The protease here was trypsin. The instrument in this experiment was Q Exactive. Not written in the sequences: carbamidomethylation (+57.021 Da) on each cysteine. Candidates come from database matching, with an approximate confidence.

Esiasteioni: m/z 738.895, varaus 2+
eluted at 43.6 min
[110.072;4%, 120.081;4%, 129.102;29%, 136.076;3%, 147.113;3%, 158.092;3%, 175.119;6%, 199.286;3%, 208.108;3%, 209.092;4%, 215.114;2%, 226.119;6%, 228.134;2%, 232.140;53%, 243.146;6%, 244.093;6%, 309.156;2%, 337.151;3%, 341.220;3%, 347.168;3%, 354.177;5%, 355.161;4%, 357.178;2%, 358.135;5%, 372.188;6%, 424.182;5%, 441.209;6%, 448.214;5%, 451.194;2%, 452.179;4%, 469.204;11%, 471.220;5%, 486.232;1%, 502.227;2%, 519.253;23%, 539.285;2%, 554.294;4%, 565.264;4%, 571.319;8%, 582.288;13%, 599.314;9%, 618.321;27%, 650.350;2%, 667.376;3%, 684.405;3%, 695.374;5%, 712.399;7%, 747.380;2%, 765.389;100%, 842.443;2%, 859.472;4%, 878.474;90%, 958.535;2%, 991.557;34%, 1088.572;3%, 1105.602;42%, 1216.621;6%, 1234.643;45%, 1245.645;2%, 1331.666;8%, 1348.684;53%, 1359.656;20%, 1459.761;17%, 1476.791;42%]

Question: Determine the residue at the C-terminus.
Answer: Arginine, i.e. R.

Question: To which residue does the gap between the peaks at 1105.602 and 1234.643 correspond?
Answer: A residue mass of 129.043, that of glutamate (E), matches the observed gap of 129.041.

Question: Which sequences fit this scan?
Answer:
1) KNENLIFVATDGR (confidence 99%)

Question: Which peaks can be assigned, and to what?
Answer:
  120.08 imm F
  158.09 y1-NH3
  175.12 y1
  215.11 y2-NH3
  226.12 b2-NH3
  228.13 int. NL
  232.14 y2
  243.15 b2
  244.09 int. NE
  341.22 int. NLI
  347.17 y3
  354.18 b3-H2O
  355.16 b3-NH3
  357.18 int. ENL
  358.14 int. NEN
  372.19 b3
  448.21 y4
  469.20 b4-NH3
  471.22 int. NENL
  486.23 b4
  502.23 y5-NH3
  519.25 y5
  571.32 a5
  582.29 b5-NH3
  599.31 b5
  618.32 y6
  684.41 a6
  695.37 b6-NH3
  712.40 b6
  747.38 y7-H2O
  765.39 y7
  842.44 b7-NH3
  859.47 b7
  878.47 y8
  958.54 b8
  991.56 y9
  1088.57 y10-NH3
  1105.60 y10
  1234.64 y11
  1245.65 b11
  1331.67 y12-NH3
  1348.68 y12

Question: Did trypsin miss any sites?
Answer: 1: after K1.

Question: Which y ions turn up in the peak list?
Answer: y1, y2, y3, y4, y5, y6, y7, y8, y9, y10, y11 and y12.

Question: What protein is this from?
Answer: Beta sliding clamp (dnaN, A0A0B7GV75, Treponema phagedenis), residues 163 to 175.

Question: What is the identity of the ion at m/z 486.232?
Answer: m/z 486.232 is labelled b4, which refers to the first 4 residues (KNEN), charge 1+.